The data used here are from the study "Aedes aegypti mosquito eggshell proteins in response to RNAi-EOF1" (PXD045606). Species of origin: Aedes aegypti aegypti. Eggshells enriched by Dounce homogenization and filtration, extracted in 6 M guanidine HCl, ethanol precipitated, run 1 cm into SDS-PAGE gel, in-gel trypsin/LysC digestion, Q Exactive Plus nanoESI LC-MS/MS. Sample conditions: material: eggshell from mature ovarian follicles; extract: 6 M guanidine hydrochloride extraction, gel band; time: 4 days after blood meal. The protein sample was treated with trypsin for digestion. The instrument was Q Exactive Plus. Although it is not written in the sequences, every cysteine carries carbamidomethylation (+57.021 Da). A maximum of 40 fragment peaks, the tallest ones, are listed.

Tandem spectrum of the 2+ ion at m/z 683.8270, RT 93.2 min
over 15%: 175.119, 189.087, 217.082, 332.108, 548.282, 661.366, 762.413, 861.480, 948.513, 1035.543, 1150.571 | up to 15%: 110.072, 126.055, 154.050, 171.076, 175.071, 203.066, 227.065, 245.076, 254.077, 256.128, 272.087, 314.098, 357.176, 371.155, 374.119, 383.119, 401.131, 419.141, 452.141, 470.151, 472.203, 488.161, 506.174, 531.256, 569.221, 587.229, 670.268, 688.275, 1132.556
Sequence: SEDSSVTIPFER - 99%
Chemical formula: C58H91N15O23
Calculated mass: 1365.6412 Da
Precursor error: -1.3 ppm
Explained intensity: 87%
Backbone bonds with an ion: 8 of 11
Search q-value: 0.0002
Precursor neutral mass: 1365.639 Da
Explained peaks: 175.07: internal SS, 175.12: y1, 189.09: a2, 203.07: internal DS, 217.08: b2, 227.07: internal ED-H2O, 245.08: internal ED, 314.10: b3-H2O, 332.11: b3, 401.13: b4-H2O, 419.14: b4, 488.16: b5-H2O, 506.17: b5, 531.26: y4-NH3, 548.28: y4, 587.23: b6-H2O, 661.37: y5, 688.28: b7-H2O, 762.41: y6, 861.48: y7, 948.51: y8, 1035.54: y9, 1132.56: y10-H2O, 1150.57: y10